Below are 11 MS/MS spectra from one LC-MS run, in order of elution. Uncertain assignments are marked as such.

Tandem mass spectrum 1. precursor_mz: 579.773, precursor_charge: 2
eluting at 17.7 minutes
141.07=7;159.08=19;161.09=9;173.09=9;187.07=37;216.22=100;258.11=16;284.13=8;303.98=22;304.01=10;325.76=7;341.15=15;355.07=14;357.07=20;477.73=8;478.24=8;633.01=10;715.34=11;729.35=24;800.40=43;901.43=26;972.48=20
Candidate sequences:
  GEATAERPGEAA (prob. 99%)
Elemental formula: C46H75N15O20; Matched intensity: 57%; Cleavages seen: 6 of 11; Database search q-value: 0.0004; Protein's organism: Bos taurus; Residues whose order the peaks leave open: G1-E2, E6-R7, P8-E10
Ions assigned:
141.07=7 = none;159.08=19 = a_2;161.09=9 = y_2;173.09=9 = int(AT);187.07=37 = b_2;216.22=100 = none;258.11=16 = b_3;284.13=8 = int(PGE);303.98=22 = none;304.01=10 = none;325.76=7 = none;341.15=15 = b_4-H2O;355.07=14 = none;357.07=20 = none;477.73=8 = y_10-H2O^2;478.24=8 = y_10-H2O^2 M+1;633.01=10 = none;715.34=11 = b_7;729.35=24 = y_7;800.40=43 = y_8;901.43=26 = y_9;972.48=20 = y_10

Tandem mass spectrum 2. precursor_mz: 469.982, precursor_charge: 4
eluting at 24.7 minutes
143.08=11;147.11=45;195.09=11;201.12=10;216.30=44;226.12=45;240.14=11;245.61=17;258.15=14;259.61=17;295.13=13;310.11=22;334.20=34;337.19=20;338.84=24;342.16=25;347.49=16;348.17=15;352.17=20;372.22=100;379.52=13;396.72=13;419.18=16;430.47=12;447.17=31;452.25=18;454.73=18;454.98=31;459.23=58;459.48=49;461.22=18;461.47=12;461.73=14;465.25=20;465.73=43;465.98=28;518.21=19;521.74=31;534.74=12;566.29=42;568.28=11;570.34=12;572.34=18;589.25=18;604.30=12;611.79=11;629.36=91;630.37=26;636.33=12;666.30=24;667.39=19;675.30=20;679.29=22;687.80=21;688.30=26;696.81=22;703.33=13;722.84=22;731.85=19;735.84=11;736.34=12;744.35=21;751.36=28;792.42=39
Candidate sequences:
  DGHHAAR(cit)TTHYGSLPQK (prob. 90%)
Elemental formula: C80H121N27O26; Matched intensity: 51%; Cleavages seen: 12 of 16; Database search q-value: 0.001; Protein's organism: Bos taurus; Residues whose order the peaks leave open: D1-H3, P15-Q16
Ions assigned:
143.08=11 = int(AA);147.11=45 = y_1;195.09=11 = int(GH);201.12=10 = int(SL);216.30=44 = none;226.12=45 = int(PQ);240.14=11 = none;245.61=17 = none;258.15=14 = y_2-NH3;259.61=17 = b_5^2;295.13=13 = b_6^2;310.11=22 = b_3;334.20=34 = none;337.19=20 = none;338.84=24 = none;342.16=25 = none;347.49=16 = none;348.17=15 = none;352.17=20 = none;372.22=100 = y_3;379.52=13 = none;396.72=13 = y_7^2;419.18=16 = a_4;430.47=12 = none;447.17=31 = b_4;452.25=18 = none;454.73=18 = none;454.98=31 = none;459.23=58 = none;459.48=49 = none;461.22=18 = none;461.47=12 = none;461.73=14 = none;465.25=20 = y_8^2;465.73=43 = prec-NH3^4;465.98=28 = prec-NH3^4 M+1;518.21=19 = b_5;521.74=31 = none;534.74=12 = b_10-NH3^2;566.29=42 = y_10^2;568.28=11 = none;570.34=12 = none;572.34=18 = y_5;589.25=18 = b_6;604.30=12 = none;611.79=11 = none;629.36=91 = y_6;630.37=26 = none;636.33=12 = y_11-NH3^2;666.30=24 = none;667.39=19 = none;675.30=20 = none;679.29=22 = none;687.80=21 = b_13-H2O^2;688.30=26 = b_13-NH3^2;696.81=22 = b_13^2;703.33=13 = none;722.84=22 = none;731.85=19 = none;735.84=11 = none;736.34=12 = none;744.35=21 = b_14-H2O^2;751.36=28 = none;792.42=39 = y_7

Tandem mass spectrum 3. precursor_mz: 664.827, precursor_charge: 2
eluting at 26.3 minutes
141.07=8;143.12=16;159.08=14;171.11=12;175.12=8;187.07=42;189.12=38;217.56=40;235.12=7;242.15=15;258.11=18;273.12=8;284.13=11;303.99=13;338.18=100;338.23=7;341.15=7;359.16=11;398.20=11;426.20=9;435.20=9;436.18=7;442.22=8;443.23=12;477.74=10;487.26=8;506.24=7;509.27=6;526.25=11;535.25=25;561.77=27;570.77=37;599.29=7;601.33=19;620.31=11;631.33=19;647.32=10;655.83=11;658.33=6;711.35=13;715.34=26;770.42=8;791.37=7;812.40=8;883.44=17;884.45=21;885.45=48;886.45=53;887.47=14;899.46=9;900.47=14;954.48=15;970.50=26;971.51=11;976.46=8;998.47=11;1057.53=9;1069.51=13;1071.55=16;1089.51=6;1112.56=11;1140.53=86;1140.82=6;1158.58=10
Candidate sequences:
  GEATAERPGEAAVA (prob. 99%)
Elemental formula: C54H89N17O22; Matched intensity: 46%; Cleavages seen: 12 of 13; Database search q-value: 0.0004; Protein's organism: Bos taurus; Residues whose order the peaks leave open: G1-E2
Ions assigned:
141.07=8 = none;143.12=16 = none;159.08=14 = a_2;171.11=12 = y_2-H2O;175.12=8 = none;187.07=42 = b_2;189.12=38 = y_2;217.56=40 = none;235.12=7 = none;242.15=15 = y_3-H2O;258.11=18 = b_3;273.12=8 = none;284.13=11 = int(PGE);303.99=13 = none;338.18=100 = none;338.23=7 = none;341.15=7 = b_4-H2O;359.16=11 = b_4;398.20=11 = none;426.20=9 = b_9-H2O^2;435.20=9 = b_9^2;436.18=7 = none;442.22=8 = none;443.23=12 = none;477.74=10 = none;487.26=8 = none;506.24=7 = none;509.27=6 = none;526.25=11 = b_11-H2O^2;535.25=25 = b_11^2;561.77=27 = b_12-H2O^2;570.77=37 = b_12^2;599.29=7 = none;601.33=19 = none;620.31=11 = b_13^2;631.33=19 = none;647.32=10 = none;655.83=11 = prec-H2O^2;658.33=6 = none;711.35=13 = none;715.34=26 = b_7;770.42=8 = y_8;791.37=7 = none;812.40=8 = b_8;883.44=17 = none;884.45=21 = none;885.45=48 = none;886.45=53 = none;887.47=14 = none;899.46=9 = y_9;900.47=14 = none;954.48=15 = none;970.50=26 = y_10;971.51=11 = none;976.46=8 = none;998.47=11 = b_10;1057.53=9 = none;1069.51=13 = b_11;1071.55=16 = y_11;1089.51=6 = none;1112.56=11 = none;1140.53=86 = b_12;1140.82=6 = none;1158.58=10 = none

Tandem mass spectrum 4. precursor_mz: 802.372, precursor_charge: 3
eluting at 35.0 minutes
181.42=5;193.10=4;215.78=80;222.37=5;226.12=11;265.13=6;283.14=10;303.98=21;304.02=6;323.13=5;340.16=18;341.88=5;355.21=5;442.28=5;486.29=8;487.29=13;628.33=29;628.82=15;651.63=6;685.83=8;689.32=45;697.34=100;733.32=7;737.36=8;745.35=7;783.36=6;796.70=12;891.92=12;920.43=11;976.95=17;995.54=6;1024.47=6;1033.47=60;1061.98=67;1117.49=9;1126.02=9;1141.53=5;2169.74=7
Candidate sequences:
  GPQGP(ox)P(ox)GP(ox)P(ox)GEDGIRGEDGEIGPR (prob. 40%)
Ions assigned:
181.42=5 = none;193.10=4 = none;215.78=80 = none;222.37=5 = none;226.12=11 = int(PQ);265.13=6 = b_3-H2O;283.14=10 = b_3;303.98=21 = none;304.02=6 = none;323.13=5 = b_4-NH3;340.16=18 = b_4;341.88=5 = none;355.21=5 = none;442.28=5 = y_4;486.29=8 = none;487.29=13 = none;628.33=29 = y_6;628.82=15 = none;651.63=6 = none;685.83=8 = y_13^2;689.32=45 = none;697.34=100 = none;733.32=7 = none;737.36=8 = none;745.35=7 = none;783.36=6 = y_23^3;796.70=12 = prec-NH3^3;891.92=12 = y_17^2;920.43=11 = y_18^2;976.95=17 = y_19^2;995.54=6 = none;1024.47=6 = y_20-H2O^2;1033.47=60 = y_20^2;1061.98=67 = y_21^2;1117.49=9 = y_22-NH3^2;1126.02=9 = y_22^2;1141.53=5 = none;2169.74=7 = none

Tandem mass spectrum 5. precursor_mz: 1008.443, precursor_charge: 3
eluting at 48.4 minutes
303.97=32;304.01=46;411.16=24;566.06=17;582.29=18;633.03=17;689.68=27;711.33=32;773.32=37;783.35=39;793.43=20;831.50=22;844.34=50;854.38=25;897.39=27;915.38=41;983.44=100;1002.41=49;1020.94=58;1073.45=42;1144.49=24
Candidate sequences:
  EAPVEGEAAEPGSPTAAEGEAASAASSTSS(ph)PK (prob. 80%)
Ions assigned:
303.97=32 = none;304.01=46 = none;411.16=24 = y_3;566.06=17 = none;582.29=18 = none;633.03=17 = none;689.68=27 = none;711.33=32 = none;773.32=37 = y_7;783.35=39 = b_8;793.43=20 = none;831.50=22 = none;844.34=50 = y_8;854.38=25 = b_9;897.39=27 = none;915.38=41 = y_9;983.44=100 = b_10;1002.41=49 = y_10;1020.94=58 = y_22^2;1073.45=42 = y_11;1144.49=24 = y_12

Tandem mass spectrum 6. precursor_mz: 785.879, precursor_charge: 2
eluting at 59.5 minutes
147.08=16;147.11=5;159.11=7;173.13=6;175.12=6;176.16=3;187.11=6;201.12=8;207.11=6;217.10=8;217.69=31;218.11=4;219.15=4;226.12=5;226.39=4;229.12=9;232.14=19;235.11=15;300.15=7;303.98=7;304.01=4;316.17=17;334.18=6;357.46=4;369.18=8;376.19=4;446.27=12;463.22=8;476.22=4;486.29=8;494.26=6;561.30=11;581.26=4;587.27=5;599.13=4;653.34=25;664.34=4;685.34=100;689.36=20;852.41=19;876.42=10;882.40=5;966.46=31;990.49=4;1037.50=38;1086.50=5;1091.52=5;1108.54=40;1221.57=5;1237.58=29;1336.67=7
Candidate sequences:
  FSVEAANYQDTIGR (prob. 99%)
Elemental formula: C68H103N19O24; Matched intensity: 53%; Cleavages seen: 11 of 13; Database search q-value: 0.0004; Protein's organism: Bos taurus; Residues whose order the peaks leave open: F1-S2, T11-I12
Ions assigned:
147.08=16 = none;147.11=5 = none;159.11=7 = int(SV-CO);173.13=6 = none;175.12=6 = y_1;176.16=3 = none;187.11=6 = int(SV);201.12=8 = int(VE-CO);207.11=6 = a_2;217.10=8 = b_2-H2O;217.69=31 = none;218.11=4 = none;219.15=4 = none;226.12=5 = none;226.39=4 = none;229.12=9 = int(VE);232.14=19 = y_2;235.11=15 = b_2;300.15=7 = int(VEA);303.98=7 = none;304.01=4 = none;316.17=17 = b_3-H2O;334.18=6 = b_3;357.46=4 = none;369.18=8 = none;376.19=4 = none;446.27=12 = y_4;463.22=8 = b_4;476.22=4 = none;486.29=8 = none;494.26=6 = none;561.30=11 = y_5;581.26=4 = none;587.27=5 = none;599.13=4 = none;653.34=25 = none;664.34=4 = none;685.34=100 = none;689.36=20 = y_6;852.41=19 = y_7;876.42=10 = none;882.40=5 = b_8;966.46=31 = y_8;990.49=4 = none;1037.50=38 = y_9;1086.50=5 = none;1091.52=5 = y_10-NH3;1108.54=40 = y_10;1221.57=5 = none;1237.58=29 = y_11;1336.67=7 = none

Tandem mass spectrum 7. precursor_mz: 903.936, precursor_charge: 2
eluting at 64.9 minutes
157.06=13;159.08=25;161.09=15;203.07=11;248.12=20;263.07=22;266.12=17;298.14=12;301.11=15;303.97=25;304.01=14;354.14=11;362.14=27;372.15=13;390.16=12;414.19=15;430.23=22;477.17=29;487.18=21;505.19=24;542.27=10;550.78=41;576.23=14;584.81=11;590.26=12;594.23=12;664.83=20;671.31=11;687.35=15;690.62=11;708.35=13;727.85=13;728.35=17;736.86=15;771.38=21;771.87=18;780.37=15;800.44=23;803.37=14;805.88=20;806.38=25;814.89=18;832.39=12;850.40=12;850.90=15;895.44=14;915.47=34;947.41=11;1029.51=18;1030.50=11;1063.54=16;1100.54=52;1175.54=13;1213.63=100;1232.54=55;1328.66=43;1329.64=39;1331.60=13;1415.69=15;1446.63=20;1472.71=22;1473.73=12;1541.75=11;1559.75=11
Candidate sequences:
  GAHPGPGLLDNAIDSGSSAA (prob. 99%)
Elemental formula: C75H119N23O29; Matched intensity: 55%; Cleavages seen: 12 of 19; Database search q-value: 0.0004; Protein's organism: Bos taurus; Residues whose order the peaks leave open: G1-H3, P4-L8
Ions assigned:
157.06=13 = none;159.08=25 = int(SA);161.09=15 = y_2;203.07=11 = int(DS);248.12=20 = y_3;263.07=22 = none;266.12=17 = b_3;298.14=12 = none;301.11=15 = int(DNA);303.97=25 = none;304.01=14 = none;354.14=11 = none;362.14=27 = none;372.15=13 = none;390.16=12 = none;414.19=15 = none;430.23=22 = none;477.17=29 = none;487.18=21 = none;505.19=24 = none;542.27=10 = b_12-NH3^2;550.78=41 = b_12^2;576.23=14 = y_7-H2O;584.81=11 = none;590.26=12 = none;594.23=12 = y_7;664.83=20 = b_14^2;671.31=11 = none;687.35=15 = b_8;690.62=11 = none;708.35=13 = b_15^2;727.85=13 = b_16-H2O^2;728.35=17 = b_16-NH3^2;736.86=15 = b_16^2;771.38=21 = b_17-H2O^2;771.87=18 = b_17-NH3^2;780.37=15 = b_17^2;800.44=23 = b_9;803.37=14 = none;805.88=20 = none;806.38=25 = none;814.89=18 = b_18-H2O^2;832.39=12 = none;850.40=12 = b_19-H2O^2;850.90=15 = b_19-NH3^2;895.44=14 = none;915.47=34 = b_10;947.41=11 = none;1029.51=18 = b_11;1030.50=11 = none;1063.54=16 = none;1100.54=52 = b_12;1175.54=13 = none;1213.63=100 = b_13;1232.54=55 = none;1328.66=43 = b_14;1329.64=39 = none;1331.60=13 = none;1415.69=15 = b_15;1446.63=20 = none;1472.71=22 = b_16;1473.73=12 = none;1541.75=11 = y_17;1559.75=11 = b_17

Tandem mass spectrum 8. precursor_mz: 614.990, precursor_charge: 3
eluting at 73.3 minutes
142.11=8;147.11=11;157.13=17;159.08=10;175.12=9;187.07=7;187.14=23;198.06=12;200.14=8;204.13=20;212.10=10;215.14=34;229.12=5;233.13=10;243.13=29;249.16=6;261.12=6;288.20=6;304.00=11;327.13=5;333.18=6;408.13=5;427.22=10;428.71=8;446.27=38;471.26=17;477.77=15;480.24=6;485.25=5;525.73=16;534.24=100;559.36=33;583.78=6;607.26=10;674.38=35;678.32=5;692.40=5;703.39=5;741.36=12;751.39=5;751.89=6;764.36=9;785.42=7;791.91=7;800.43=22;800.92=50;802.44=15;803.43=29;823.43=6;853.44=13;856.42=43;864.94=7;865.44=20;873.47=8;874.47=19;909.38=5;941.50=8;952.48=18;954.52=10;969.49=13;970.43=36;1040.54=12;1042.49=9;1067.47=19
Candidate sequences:
  LEVERDNLAQ(deam)DLGTLR (prob. 99%)
Elemental formula: C77H131N23O29; Matched intensity: 46%; Cleavages seen: 11 of 15; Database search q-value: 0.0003; Protein's organism: Bos taurus; Residues whose order the peaks leave open: E4-N7, G13-T14
Ions assigned:
142.11=8 = none;147.11=11 = none;157.13=17 = none;159.08=10 = int(GT);175.12=9 = y_1;187.07=7 = none;187.14=23 = none;198.06=12 = none;200.14=8 = none;204.13=20 = none;212.10=10 = none;215.14=34 = a_2;229.12=5 = int(EV);233.13=10 = none;243.13=29 = b_2;249.16=6 = none;261.12=6 = none;288.20=6 = y_2;304.00=11 = none;327.13=5 = none;333.18=6 = none;408.13=5 = none;427.22=10 = none;428.71=8 = b_7^2;446.27=38 = y_4;471.26=17 = none;477.77=15 = none;480.24=6 = none;485.25=5 = b_8^2;525.73=16 = none;534.24=100 = none;559.36=33 = y_5;583.78=6 = none;607.26=10 = none;674.38=35 = y_6;678.32=5 = none;692.40=5 = none;703.39=5 = none;741.36=12 = none;751.39=5 = y_13^2;751.89=6 = y_13^2 M+1;764.36=9 = none;785.42=7 = y_7-H2O;791.91=7 = y_14-H2O^2;800.43=22 = none;800.92=50 = y_14^2;802.44=15 = none;803.43=29 = y_7;823.43=6 = none;853.44=13 = none;856.42=43 = b_7;864.94=7 = none;865.44=20 = y_15^2;873.47=8 = none;874.47=19 = y_8;909.38=5 = none;941.50=8 = a_8;952.48=18 = b_8-NH3;954.52=10 = none;969.49=13 = b_8;970.43=36 = none;1040.54=12 = b_9;1042.49=9 = none;1067.47=19 = none

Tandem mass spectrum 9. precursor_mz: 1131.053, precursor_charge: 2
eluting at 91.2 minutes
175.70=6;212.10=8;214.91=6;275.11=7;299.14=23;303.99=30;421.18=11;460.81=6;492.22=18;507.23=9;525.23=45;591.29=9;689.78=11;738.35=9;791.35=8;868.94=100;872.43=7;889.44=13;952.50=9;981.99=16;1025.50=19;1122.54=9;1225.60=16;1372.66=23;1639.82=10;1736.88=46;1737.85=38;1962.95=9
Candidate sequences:
  PNSPEPPAVFTGDTLFVAGC(cam)GK (prob. 99%)
Elemental formula: C101H153N25O32S; Matched intensity: 75%; Cleavages seen: 11 of 21; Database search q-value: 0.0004; Protein's organism: Bos taurus; Residues whose order the peaks leave open: P1-N2, P4-E5, P7-V9, T11-D13, T14-L15, G19-K22
Ions assigned:
175.70=6 = none;212.10=8 = b_2;214.91=6 = none;275.11=7 = none;299.14=23 = b_3;303.99=30 = none;421.18=11 = y_4;460.81=6 = none;492.22=18 = y_5;507.23=9 = none;525.23=45 = b_5;591.29=9 = y_6;689.78=11 = none;738.35=9 = y_7;791.35=8 = none;868.94=100 = y_17^2;872.43=7 = none;889.44=13 = b_9;952.50=9 = y_9;981.99=16 = y_19^2;1025.50=19 = y_20^2;1122.54=9 = prec-NH3^2;1225.60=16 = y_12;1372.66=23 = y_13;1639.82=10 = y_16;1736.88=46 = y_17;1737.85=38 = none;1962.95=9 = y_19

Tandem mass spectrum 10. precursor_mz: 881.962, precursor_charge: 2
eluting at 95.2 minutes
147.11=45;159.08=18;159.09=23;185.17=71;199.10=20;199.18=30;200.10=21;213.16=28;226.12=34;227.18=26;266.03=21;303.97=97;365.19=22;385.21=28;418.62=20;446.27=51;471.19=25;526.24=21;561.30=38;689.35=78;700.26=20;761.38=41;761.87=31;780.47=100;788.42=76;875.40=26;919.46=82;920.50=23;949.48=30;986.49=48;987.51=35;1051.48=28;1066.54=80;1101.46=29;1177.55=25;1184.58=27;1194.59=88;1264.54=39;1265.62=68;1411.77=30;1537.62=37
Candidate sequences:
  IVGDLAQFMVQN(deam)GLTR (prob. 99%)
Elemental formula: C77H127N21O24S; Matched intensity: 44%; Cleavages seen: 10 of 15; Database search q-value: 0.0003; Protein's organism: Bos taurus; Residues whose order the peaks leave open: I1-V2, G3-D4, G13-R16
Ions assigned:
147.11=45 = none;159.08=18 = none;159.09=23 = none;185.17=71 = a_2;199.10=20 = none;199.18=30 = none;200.10=21 = int(AQ);213.16=28 = b_2;226.12=34 = none;227.18=26 = none;266.03=21 = none;303.97=97 = none;365.19=22 = none;385.21=28 = b_4;418.62=20 = none;446.27=51 = y_4;471.19=25 = none;526.24=21 = none;561.30=38 = y_5;689.35=78 = y_6;700.26=20 = none;761.38=41 = none;761.87=31 = none;780.47=100 = none;788.42=76 = y_7;875.40=26 = none;919.46=82 = y_8;920.50=23 = none;949.48=30 = none;986.49=48 = none;987.51=35 = none;1051.48=28 = none;1066.54=80 = y_9;1101.46=29 = none;1177.55=25 = y_10-NH3;1184.58=27 = none;1194.59=88 = y_10;1264.54=39 = none;1265.62=68 = y_11;1411.77=30 = none;1537.62=37 = none

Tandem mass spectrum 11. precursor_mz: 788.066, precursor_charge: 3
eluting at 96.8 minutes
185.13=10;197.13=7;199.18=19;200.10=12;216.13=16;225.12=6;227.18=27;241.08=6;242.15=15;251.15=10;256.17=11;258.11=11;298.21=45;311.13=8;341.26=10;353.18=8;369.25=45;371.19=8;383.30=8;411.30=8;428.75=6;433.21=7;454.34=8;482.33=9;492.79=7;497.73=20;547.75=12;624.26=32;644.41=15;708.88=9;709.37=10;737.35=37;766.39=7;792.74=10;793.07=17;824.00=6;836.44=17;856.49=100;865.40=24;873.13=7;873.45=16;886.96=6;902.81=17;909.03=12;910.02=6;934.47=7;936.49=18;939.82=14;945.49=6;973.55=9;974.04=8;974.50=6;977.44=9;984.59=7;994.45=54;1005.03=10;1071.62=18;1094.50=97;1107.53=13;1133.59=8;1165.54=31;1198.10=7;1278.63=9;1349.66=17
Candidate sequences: not identified

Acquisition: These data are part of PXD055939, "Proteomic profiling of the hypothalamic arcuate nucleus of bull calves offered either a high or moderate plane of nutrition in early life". Sample from Bos taurus. The sample: material: hypothalamic arcuate nucleus. Protease used: trypsin. Acquisition: HCD on Q Exactive HF.